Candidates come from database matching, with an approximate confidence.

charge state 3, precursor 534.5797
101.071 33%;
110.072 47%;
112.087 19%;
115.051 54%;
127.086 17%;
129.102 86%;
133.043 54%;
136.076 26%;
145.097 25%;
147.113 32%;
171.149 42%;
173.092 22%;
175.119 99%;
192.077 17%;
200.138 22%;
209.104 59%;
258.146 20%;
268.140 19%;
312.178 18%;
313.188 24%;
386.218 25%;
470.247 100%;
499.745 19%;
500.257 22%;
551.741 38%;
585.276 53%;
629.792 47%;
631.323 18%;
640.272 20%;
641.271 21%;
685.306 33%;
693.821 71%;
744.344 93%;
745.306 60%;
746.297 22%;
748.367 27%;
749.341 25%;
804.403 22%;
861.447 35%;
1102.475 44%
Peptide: (carb)-ATQRPPYC(cam)DGTHR
Estimated confidence: 99%
Runners-up: nothing close
Modified residues: carbamylation on the N-terminus and carbamidomethylation on C8 | Formula: C65H100N24O22S | Calculated monoisotopic mass: 1600.7165 Da | Precursor mass error: +0.5 ppm | Protein: CDGSH iron-sulfur domain-containing protein 3, mitochondrial (CISD3, P0C7P0) | Species: Homo sapiens | Measured neutral mass: 1600.717 Da | Order not shown by the fragments: P5-Y7, G10-T11
Labelled peaks: imm(Q) 101.071 | imm(H) 110.072 | imm(R-NH3) 112.087 | b1 115.051 | imm(C(cam)) 133.043 | imm(Y) 136.076 | y1 175.119 | y2 312.178 | internal-TQR 386.218 | y4 470.247 | b4 500.257 | y9++ 551.741 | y5 585.276 | y10++ 629.792 | y11-NH3++ 685.306 | y11++ 693.821 | y12++ 744.344 | y6 745.306 | y9 1102.475

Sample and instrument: Biological source: Homo sapiens. The sample: material: liver tissue; method: LC-MS/MS, Q Exactive HF. The proteins underwent trypsin digestion. Acquired with HCD fragmentation.